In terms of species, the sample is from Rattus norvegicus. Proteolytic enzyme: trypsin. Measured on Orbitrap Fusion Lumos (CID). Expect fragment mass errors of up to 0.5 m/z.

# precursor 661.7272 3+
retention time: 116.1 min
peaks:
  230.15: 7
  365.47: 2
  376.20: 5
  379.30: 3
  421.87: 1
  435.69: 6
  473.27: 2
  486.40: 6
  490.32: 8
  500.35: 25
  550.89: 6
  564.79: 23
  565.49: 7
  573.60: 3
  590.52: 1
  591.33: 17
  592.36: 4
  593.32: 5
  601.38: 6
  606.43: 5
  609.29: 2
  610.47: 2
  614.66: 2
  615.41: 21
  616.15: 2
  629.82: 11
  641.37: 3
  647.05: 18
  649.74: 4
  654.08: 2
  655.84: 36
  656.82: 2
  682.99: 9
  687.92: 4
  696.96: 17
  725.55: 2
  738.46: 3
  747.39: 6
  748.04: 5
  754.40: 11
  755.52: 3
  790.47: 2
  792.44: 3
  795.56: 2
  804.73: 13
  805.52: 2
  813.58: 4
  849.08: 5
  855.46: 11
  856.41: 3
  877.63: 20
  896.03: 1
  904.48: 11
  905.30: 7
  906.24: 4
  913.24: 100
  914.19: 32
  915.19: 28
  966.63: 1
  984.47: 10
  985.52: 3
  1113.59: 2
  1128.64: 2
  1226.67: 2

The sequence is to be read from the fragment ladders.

A neutral mass of 1982.160 Da follows from the precursor at m/z 661.7272 with charge 3+.

y ladder from the C-terminus, baseline water + proton = 19.018:
y1 376.20: +357.18 = K(+229.16)
y2 490.32: +114.12 = N
y3 591.33: +101.01 = T
y4 754.40: +163.07 = Y
y5 855.46: +101.06 = T
y6 984.47: +129.01 = E
y7 1113.59: +129.12 = E
y8 1226.67: +113.08 = L/I
Spacing between the final y ion and MH+: 756.50 = a gap, left open

Sequence with mass gaps: {756.50}LEETYTNK[+229.1629]. Each L may be isoleucine.

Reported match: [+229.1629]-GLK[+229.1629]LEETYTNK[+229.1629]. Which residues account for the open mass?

The gap of 756.50 is [+229.1629]-GLK[+229.1629], calculated 756.526.
Peptide mass: 1982.166 Da (calculated).

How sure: 99%
Peak assignments: y1 at 376.20; y2 at 490.32; y3 at 591.33; y4 at 754.40; y5 at 855.46; y6 at 984.47; y7 at 1113.59; y8 at 1226.67; y9++ at 792.44; y10++ at 849.08; b3++ at 379.30; b4++ at 435.69; b5++ at 500.35; b6 at 1128.64; b6++ at 564.79; b7++ at 615.41; b8++ at 696.96; b9++ at 747.39; b10++ at 804.73; b7-H2O++ at 606.43; b8-H2O++ at 687.92; b9-H2O++ at 738.46; b10-H2O++ at 795.56; precursor-H2O+++ at 655.84; y3 13C at 592.36; y4 13C at 755.52; y5 13C at 856.41; y6 13C at 985.52